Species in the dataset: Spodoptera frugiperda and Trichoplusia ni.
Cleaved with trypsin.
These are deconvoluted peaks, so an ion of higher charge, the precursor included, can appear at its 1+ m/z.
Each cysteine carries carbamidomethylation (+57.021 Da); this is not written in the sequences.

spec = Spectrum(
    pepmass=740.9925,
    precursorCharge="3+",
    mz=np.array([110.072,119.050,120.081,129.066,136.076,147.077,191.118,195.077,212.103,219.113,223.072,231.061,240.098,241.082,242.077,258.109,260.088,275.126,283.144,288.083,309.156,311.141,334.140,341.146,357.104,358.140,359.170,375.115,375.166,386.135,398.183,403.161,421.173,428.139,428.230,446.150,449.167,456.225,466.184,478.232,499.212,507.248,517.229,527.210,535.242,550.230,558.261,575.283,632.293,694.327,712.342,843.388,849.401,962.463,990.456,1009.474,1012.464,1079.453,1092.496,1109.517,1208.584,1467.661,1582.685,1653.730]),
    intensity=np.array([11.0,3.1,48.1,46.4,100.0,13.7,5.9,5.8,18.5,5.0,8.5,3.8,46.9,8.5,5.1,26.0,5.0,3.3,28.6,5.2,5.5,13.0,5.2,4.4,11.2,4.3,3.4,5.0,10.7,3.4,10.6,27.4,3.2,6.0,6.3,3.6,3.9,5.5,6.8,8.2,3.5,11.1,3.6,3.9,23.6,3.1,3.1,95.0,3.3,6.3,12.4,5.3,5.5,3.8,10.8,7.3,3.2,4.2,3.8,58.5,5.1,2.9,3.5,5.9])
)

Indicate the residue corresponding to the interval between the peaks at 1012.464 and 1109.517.
The two peaks differ by 97.053; this matches proline (P), residue mass 97.053.

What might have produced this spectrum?
EQYFADDGSVPYHHPPNFT
How sure: confident, 99%

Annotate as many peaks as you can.
110.072 = imm H, 120.081 = imm F, 136.076 = imm Y, 191.118 = internal-FA-CO, 212.103 = internal-PN, 219.113 = internal-FA, 231.061 = internal-DD, 240.098 = b2-H2O, 241.082 = b2-NH3, 242.077 = internal-DGS-H2O, 258.109 = b2, 260.088 = internal-DGS, 275.126 = internal-HH, 283.144 = internal-YF-CO, 288.083 = internal-DDG, 309.156 = internal-PPN, 311.141 = internal-YF, 334.140 = internal-FAD, 359.170 = internal-PNF, 375.115 = internal-DDGS, 398.183 = internal-PYH, 403.161 = b3-H2O, 421.173 = b3, 449.167 = internal-FADD, 456.225 = internal-PPNF, 478.232 = y4, 535.242 = internal-PYHH, 550.230 = b4-H2O, 558.261 = y5-NH3, 575.283 = y5, 632.293 = internal-PYHHP, 694.327 = y6-H2O, 712.342 = y6, 849.401 = y7, 1012.464 = y8, 1092.496 = y9-NH3, 1109.517 = y9, 1208.584 = y10, 1467.661 = y13, 1582.685 = y14, 1653.730 = y15

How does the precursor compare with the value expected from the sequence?
Error in ppm: +0.4 (calculated m/z 740.9922).